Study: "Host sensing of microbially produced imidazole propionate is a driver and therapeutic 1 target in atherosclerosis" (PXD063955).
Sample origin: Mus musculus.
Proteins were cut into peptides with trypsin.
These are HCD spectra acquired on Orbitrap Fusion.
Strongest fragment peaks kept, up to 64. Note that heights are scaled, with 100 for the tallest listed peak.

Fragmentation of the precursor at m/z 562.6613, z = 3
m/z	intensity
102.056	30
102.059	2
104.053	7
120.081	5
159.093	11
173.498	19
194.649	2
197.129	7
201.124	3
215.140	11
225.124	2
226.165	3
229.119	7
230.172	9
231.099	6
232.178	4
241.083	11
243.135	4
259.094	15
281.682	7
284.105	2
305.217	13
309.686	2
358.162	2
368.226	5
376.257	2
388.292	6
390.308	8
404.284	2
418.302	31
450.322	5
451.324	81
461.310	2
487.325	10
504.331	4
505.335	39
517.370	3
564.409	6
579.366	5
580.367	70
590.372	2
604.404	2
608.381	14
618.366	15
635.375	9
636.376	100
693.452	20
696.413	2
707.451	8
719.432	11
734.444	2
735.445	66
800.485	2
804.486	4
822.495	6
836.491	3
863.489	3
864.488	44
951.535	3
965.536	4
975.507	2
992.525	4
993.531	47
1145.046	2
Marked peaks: 636.38 (b3), 451.32 (y1), 580.37 (y2), 735.45 (b4), 993.53 (b6), 864.49 (b5), 505.34 (b2), 418.30 (b1), 102.06 (immonium E), 693.45 (y3), 618.37 (b3-H2O), 259.09 (int(EE)), 608.38 (a3), 305.22 (whole tag), 241.08 (int(EE-H2O)), 215.14 (int(EL-CO)), 487.33 (b2-H2O), 707.45 (a4), 390.31 (a1), 104.05 (immonium M), 281.68 (y2-H2O 2+), 229.12 (int(VE)), 822.50 (y4), 231.10 (int(EE-CO)), 965.54 (a6), 804.49 (y4-H2O), 243.14 (int(EL)), 201.12 (int(VE-CO)), 836.49 (a5), 951.54 (y5), 226.17 (y1 2+), 225.12 (int(EL-H2O)), 358.16 (int(VEE))
Candidate peptides:
1. (tmtpro)-ISMVEELEK(tmtpro): 99%
Mods: a TMTpro tag on the N-terminus and a TMTpro tag on K9
Precursor mass error: +3.2 ppm
Backbone bonds with an ion: 8 of 8
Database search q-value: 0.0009
Precursor neutral mass: 1684.962 Da
Order not shown by the fragments: none